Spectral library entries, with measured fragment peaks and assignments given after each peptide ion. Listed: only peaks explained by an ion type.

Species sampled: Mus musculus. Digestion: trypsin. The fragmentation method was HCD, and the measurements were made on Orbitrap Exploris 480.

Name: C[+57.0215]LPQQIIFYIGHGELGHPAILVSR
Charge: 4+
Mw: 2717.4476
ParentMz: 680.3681
peaks:
  110.071: 19.5  # immonium H
  120.081: 30.6  # immonium F
  133.043: 10.6  # a1
  136.075: 100.0  # immonium Y
  175.119: 8.7  # y1
  246.127: 77.4  # a2
  274.122: 10.3  # b2
  354.177: 23.9  # internal-PQQ
  378.243: 11.8  # y7²⁺
  467.262: 14.3  # internal-LPQQ
  474.303: 11.3  # y4
  587.389: 11.2  # y5
  624.858: 6.7  # y12²⁺
  658.428: 6.6  # y6
  693.388: 9.4  # y13²⁺
  755.477: 38.7  # y7
  778.436: 9.2  # y15²⁺
  859.969: 10.4  # y16²⁺
  933.506: 15.7  # y17²⁺
  949.559: 10.8  # y9
  982.526: 16.6  # b8-H2O
  983.527: 20.2  # b8-H2O 13C
  990.044: 11.8  # y18²⁺
  1062.646: 5.8  # y10
  1248.696: 12.3  # y12
  1442.785: 7.0  # y14
Match probability: 0.99

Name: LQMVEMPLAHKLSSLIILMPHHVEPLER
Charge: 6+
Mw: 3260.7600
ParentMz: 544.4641
peaks:
  110.071: 43.7  # immonium H
  175.119: 31.8  # y1
  225.123: 18.5  # b2-NH3
  242.150: 81.9  # b2
  257.653: 17.4  # y4²⁺
  304.164: 11.1  # y2
  360.160: 24.4  # internal-MVE
  372.178: 16.2  # internal-PHH
  373.194: 26.8  # b3
  417.249: 12.6  # y3
  419.242: 13.9  # internal-PLAH
  440.237: 43.5  # y7²⁺
  472.258: 12.0  # b4
  508.767: 55.2  # y8²⁺
  514.301: 63.7  # y4
  548.287: 16.6  # y9-H2O²⁺
  557.292: 100.0  # y9²⁺
  600.286: 13.2  # internal-PHHVE
  601.295: 22.1  # b5
  622.813: 25.5  # y10²⁺
  643.335: 27.5  # y5
  679.354: 30.5  # y11²⁺
  679.855: 32.1  # y11²⁺ 13C
  735.896: 41.1  # y12²⁺
  742.408: 53.0  # y6
  792.446: 12.0  # y13²⁺
  879.466: 86.1  # y7
  1016.514: 13.0  # y8
  1113.572: 30.8  # y9
Match probability: 0.99

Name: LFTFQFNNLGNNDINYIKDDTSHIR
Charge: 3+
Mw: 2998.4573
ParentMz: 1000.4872
peaks:
  110.071: 14.9  # immonium H
  120.081: 40.2  # immonium F
  136.076: 17.8  # immonium Y
  158.092: 8.2  # y1-NH3
  175.119: 100.0  # y1
  233.165: 21.1  # a2
  261.159: 17.5  # b2
  344.198: 30.5  # b3-H2O
  362.209: 10.7  # b3
  613.346: 11.1  # y5
  728.373: 12.8  # y6
  843.393: 16.5  # y7
  937.950: 12.6  # y16²⁺
  938.451: 16.3  # y16²⁺ 13C
  971.489: 22.8  # y8
  1084.569: 12.1  # y9
  1108.532: 9.1  # y19²⁺
  1165.572: 16.0  # b10-NH3
  1182.582: 10.3  # b10
  1247.632: 9.6  # y10
  1361.678: 11.3  # y11
Match probability: 0.99